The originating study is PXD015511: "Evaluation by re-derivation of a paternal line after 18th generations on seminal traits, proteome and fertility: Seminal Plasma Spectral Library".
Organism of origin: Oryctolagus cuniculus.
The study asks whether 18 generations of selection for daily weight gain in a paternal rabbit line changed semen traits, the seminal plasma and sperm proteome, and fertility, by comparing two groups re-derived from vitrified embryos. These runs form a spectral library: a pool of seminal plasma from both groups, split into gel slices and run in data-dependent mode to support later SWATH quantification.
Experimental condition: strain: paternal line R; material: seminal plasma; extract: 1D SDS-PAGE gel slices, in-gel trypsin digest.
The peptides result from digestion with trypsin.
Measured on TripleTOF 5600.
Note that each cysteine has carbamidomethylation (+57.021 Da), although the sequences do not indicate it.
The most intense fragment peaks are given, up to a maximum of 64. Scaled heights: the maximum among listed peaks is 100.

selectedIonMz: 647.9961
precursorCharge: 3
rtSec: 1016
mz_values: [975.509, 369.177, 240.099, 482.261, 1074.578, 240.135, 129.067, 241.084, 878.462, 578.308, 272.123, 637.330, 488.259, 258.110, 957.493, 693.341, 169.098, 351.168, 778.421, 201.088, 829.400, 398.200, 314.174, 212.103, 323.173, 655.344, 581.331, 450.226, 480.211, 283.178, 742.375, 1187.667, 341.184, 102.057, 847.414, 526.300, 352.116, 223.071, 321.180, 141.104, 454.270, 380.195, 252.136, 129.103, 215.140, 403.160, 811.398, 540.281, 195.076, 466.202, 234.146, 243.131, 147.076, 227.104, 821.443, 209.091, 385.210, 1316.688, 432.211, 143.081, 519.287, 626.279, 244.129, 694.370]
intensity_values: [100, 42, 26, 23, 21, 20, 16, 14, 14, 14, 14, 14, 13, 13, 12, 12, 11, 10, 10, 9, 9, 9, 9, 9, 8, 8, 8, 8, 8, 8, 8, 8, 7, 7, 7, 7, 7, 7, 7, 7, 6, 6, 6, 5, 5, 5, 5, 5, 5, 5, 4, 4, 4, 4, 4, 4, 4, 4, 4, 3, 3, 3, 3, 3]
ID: EQEPAAEIVPGKDKESSK
Assignment confidence: 99%
Other possibilities: -
Modifications: none | Molecular formula: C82H136N22O32 | Calculated mass: 1940.9691 Da | Bond coverage: 14 of 17 | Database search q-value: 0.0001 | Protein match: Uncharacterized protein (U3KPB9) | Species: Oryctolagus cuniculus | Measured neutral mass: 1940.966 Da
Explained peaks: a(1) 102.057, y(1)-H2O 129.103, PA-CO internal 141.104, AA internal 143.081, PA internal 169.098, AE internal 201.088, EP-H2O internal 209.091, EP internal 227.104, y(2) 234.146, b(2)-H2O 240.099, PAA internal 240.135, b(2)-NH3 241.084, KD internal 244.129, b(2) 258.110, AAE internal 272.123, PGK internal 283.178, AEI internal 314.174, y(3) 321.180, EPAA internal 369.177, AAEI internal 385.210, y(4)-H2O 432.211, y(4) 450.226, b(4)-H2O 466.202, PAAEI internal 482.261, y(9) 2+ 488.259, PGKDK internal 526.300, y(5) 578.308, PAAEIV internal 581.331, b(6) 626.279, PGKDKE internal 655.344, y(6) 693.341, y(13) 2+ 694.370, y(15) 2+ 778.421, b(15) 2+ 811.398, y(7) 821.443, y(8) 878.462, y(9)-H2O 957.493, y(9) 975.509, y(10) 1074.578, y(11) 1187.667, y(12) 1316.688